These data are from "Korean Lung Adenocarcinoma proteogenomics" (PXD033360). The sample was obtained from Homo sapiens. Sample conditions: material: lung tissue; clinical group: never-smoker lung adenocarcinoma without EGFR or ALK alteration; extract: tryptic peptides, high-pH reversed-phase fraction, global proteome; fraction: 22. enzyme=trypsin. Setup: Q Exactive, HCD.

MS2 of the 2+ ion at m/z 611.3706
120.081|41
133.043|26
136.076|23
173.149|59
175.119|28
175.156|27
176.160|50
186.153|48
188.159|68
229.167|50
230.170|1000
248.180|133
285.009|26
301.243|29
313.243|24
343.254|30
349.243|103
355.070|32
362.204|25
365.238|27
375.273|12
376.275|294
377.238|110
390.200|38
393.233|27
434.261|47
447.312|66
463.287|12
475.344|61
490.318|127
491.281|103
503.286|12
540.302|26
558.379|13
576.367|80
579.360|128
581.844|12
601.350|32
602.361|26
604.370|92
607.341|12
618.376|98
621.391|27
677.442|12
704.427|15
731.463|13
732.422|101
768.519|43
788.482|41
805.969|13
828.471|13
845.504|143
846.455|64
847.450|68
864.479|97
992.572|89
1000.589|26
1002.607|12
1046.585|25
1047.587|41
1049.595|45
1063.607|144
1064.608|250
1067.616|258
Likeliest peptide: [+229.1629]-FGGLQNK[+229.1629] - 0.99
Elemental formula: C50[13C]8H94N12[15N]2O14; Monoisotopic mass: 1220.7283 Da; Precursor mass error: -1.4 ppm; Intensity explained: 51%; Bonds covered: 6 of 6; Protein: Structural maintenance of chromosomes flexible hinge domain-containing protein 1 (SMCHD1, A6NHR9); Residues: 1873-1879; Taxon: Homo sapiens; Precursor neutral mass: 1220.727 Da; Order taken from the database: none
Fragment ions:
* 230.170 = intact tag
* 376.275 = y1
* 845.504 = y6
* 490.318 = y2
* 377.238 = b1
* 491.281 = b3
* 349.243 = a1
* 732.422 = b5
* 618.376 = y3
* 604.370 = b4
* 576.367 = a4
* 434.261 = b2
* 788.482 = y5
* 120.081 = imm. F
* 601.350 = y3-17
* 602.361 = parent-18^2
* 704.427 = a5
* 731.463 = y4
* 463.287 = a3